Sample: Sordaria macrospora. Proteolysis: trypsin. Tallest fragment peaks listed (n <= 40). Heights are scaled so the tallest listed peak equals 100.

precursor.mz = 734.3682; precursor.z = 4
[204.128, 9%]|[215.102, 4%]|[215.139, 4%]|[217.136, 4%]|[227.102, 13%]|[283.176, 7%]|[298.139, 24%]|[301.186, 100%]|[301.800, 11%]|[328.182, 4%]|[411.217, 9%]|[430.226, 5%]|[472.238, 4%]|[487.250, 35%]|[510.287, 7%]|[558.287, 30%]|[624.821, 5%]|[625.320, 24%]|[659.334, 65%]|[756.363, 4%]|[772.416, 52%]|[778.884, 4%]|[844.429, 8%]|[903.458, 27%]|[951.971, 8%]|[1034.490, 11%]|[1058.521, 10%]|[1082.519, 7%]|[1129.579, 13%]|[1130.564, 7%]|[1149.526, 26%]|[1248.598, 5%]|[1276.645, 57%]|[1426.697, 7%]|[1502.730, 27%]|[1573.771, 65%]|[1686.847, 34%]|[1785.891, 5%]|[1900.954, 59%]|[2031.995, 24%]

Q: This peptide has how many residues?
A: The peptide is 27 residues long.

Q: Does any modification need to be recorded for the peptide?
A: No modification to report.

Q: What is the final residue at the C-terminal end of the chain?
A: Lysine, K.

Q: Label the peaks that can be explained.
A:
internal VD	215.102
internal TL	215.139
internal PE	227.102
y3-H2O	283.176
internal PEA	298.139
y3	301.186
y4	430.226
b4	472.238
y5	487.250
y6	558.287
internal PEALVD	625.320
y7	659.334
y8	772.416
b14-NH3^2	778.884
y9	903.458
y10	1034.490
b9	1058.521
b10	1129.579
y11	1149.526
y12	1248.598
b11	1276.645
b13	1502.730
b14	1573.771
b15	1686.847
b17	1900.954
b18	2031.995

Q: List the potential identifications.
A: KLDDKDETLAFPEALVDMMITAGEPGK
Match confidence: almost certain

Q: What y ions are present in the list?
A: y3, y4, y5, y6, y7, y8, y9, y10, y11 and y12.

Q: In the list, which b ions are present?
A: b4, b9, b10, b11, b13, b14, b15, b17 and b18.

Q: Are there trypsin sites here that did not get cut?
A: The peptide has 2, after K1 and K5.

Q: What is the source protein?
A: Uncharacterized protein (SMACR_03054, A0A8S8ZSN4), residues 118 to 144.